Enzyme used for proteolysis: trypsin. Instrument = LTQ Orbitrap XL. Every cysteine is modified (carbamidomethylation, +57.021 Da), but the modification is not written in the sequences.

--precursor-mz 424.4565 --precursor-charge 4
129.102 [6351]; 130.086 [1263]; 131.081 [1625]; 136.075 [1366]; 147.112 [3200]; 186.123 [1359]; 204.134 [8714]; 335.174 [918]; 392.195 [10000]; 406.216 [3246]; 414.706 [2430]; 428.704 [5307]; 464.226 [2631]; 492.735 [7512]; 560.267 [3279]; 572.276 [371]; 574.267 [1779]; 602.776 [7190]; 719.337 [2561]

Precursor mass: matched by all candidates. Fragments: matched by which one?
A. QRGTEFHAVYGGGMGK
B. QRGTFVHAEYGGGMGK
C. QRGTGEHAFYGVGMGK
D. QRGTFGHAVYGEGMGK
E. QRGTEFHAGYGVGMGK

Best fit: E
Number of matched b and y ions: 8 for A, 4 for B, 7 for C, 4 for D and 11 for E.

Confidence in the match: 99%
Peak annotations: 147.112 is y_1 | 204.134 is y_2 | 335.174 is y_3 | 392.195 is y_4 | 572.276 is b_5 | 719.337 is b_6 | 428.704 is b_7(2+) | 464.226 is b_8(2+) | 492.735 is b_9(2+) | 574.267 is b_10(2+) | 602.776 is b_11(2+) | 129.102 is y_1-H2O | 130.086 is y_1-NH3 | 186.123 is y_2-H2O | 136.075 is imm Y